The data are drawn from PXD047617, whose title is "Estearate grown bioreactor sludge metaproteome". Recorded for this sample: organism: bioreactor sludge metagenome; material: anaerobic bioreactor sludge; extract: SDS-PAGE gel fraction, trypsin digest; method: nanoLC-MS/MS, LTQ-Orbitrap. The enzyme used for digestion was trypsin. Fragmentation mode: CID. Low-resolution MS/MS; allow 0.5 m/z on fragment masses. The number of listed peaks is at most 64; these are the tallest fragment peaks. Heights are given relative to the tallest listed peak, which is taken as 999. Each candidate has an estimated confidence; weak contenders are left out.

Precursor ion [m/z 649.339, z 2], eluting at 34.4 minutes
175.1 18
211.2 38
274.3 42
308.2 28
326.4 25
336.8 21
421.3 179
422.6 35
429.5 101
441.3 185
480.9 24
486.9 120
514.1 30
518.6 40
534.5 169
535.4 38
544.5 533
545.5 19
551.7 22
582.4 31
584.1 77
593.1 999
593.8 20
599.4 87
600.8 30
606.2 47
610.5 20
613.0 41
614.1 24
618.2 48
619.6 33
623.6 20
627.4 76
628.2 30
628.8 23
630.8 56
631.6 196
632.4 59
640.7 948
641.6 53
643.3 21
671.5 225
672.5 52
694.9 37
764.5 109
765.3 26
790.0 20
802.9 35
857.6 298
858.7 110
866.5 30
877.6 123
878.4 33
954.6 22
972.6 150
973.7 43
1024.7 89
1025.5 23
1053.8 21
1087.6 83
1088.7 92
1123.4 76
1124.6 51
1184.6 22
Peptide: LPDDWHLFVR
Estimated confidence: secure, 99%
Modified residues: none; Calculated mass: 1296.6615 Da; Explained intensity: 78%; Cleavages seen: 9 of 9; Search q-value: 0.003
Peak identities:
m/z 175.1: y1
m/z 274.3: y2
m/z 421.3: y3
m/z 534.5: y4
m/z 671.5: y5
m/z 857.6: y6
m/z 429.5: y6^2+
m/z 972.6: y7
m/z 486.9: y7^2+
m/z 1087.6: y8
m/z 544.5: y8^2+
m/z 1184.6: y9
m/z 593.1: y9^2+
m/z 211.2: b2
m/z 326.4: b3
m/z 441.3: b4
m/z 627.4: b5
m/z 764.5: b6
m/z 877.6: b7
m/z 1024.7: b8
m/z 954.6: y7-18
m/z 599.4: a5
m/z 640.7: precursor-18^2+
m/z 535.4: y4 iso1
m/z 628.2: b5 iso1
m/z 672.5: y5 iso1
m/z 765.3: b6 iso1
m/z 858.7: y6 iso1
m/z 878.4: b7 iso1
m/z 973.7: y7 iso1
m/z 1025.5: b8 iso1